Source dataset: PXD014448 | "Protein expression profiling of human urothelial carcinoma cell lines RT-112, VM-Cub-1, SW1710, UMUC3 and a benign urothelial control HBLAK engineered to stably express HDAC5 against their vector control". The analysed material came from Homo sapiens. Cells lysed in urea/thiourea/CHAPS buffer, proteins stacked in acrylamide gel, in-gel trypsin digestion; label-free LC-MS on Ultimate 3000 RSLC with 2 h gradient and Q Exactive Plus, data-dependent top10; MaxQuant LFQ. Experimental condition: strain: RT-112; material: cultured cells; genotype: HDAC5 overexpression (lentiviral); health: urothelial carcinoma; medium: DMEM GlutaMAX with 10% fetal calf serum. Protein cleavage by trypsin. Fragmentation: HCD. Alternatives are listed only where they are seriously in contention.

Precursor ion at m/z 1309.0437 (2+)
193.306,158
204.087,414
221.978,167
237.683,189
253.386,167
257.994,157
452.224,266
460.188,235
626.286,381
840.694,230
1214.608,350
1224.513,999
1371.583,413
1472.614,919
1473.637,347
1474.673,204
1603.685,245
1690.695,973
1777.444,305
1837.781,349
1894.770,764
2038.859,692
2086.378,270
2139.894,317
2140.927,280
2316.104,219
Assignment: GSFDATGSGFSMTFSSSSYSSSGYGR
Reliability: 90%
Also possible: none close
Modifications: none
Monoisotopic mass: 2616.0711 Da
Bonds covered: 11 of 25
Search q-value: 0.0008
Organism: Homo sapiens
What each peak is:
193.306,158 [unknown]
204.087,414 [unknown]
221.978,167 [unknown]
237.683,189 [unknown]
253.386,167 [unknown]
257.994,157 [unknown]
452.224,266 [y4+]
460.188,235 [b5-H2O+]
626.286,381 [y6+]
840.694,230 [unknown]
1214.608,350 [unknown]
1224.513,999 [y12+]
1371.583,413 [y13+]
1472.614,919 [y14+]
1473.637,347 [unknown]
1474.673,204 [unknown]
1603.685,245 [y15+]
1690.695,973 [y16+]
1777.444,305 [unknown]
1837.781,349 [y17+]
1894.770,764 [y18+]
2038.859,692 [y20+]
2086.378,270 [unknown]
2139.894,317 [y21+]
2140.927,280 [unknown]
2316.104,219 [unknown]